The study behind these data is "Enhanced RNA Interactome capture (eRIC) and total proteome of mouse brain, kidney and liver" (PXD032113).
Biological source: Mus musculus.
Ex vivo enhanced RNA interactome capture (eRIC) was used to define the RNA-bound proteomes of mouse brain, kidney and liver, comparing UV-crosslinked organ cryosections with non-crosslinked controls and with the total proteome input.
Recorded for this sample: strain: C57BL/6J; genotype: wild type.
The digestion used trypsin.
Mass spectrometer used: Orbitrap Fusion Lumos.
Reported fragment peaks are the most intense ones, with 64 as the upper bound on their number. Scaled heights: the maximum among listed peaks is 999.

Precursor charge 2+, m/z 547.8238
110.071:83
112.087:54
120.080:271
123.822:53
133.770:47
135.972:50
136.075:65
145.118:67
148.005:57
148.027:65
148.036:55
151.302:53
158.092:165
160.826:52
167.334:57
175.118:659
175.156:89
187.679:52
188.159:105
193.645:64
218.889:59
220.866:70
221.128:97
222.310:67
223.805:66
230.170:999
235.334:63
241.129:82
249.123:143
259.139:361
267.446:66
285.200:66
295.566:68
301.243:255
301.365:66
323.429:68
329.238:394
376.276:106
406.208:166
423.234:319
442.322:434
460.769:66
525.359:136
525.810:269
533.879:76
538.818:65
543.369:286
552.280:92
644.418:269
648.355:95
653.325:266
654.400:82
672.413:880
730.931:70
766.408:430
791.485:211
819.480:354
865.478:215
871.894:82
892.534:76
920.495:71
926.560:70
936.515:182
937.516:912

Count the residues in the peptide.
Length: 7 residues.

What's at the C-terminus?
Arginine (R)

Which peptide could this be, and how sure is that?
(tmt)-VLTEFTR (0.99)

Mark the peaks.
immonium R-NH3 112.087 | immonium F 120.080 | y1-NH3 158.092 | y1 175.118 | internal FT-CO 221.128 | whole tag 230.170 | internal FT 249.123 | y2-NH3 259.139 | a1 301.243 | b1 329.238 | y3-NH3 406.208 | y3 423.234 | b2 442.322 | b3-H2O 525.359 | precursor-H2O 2+ 538.818 | b3 543.369 | y4 552.280 | a4 644.418 | y5 653.325 | b4-H2O 654.400 | b4 672.413 | y6 766.408 | a5 791.485 | b5 819.480

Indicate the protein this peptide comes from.
Importin-9 (Ipo9, Q91YE6), residues 169 to 175.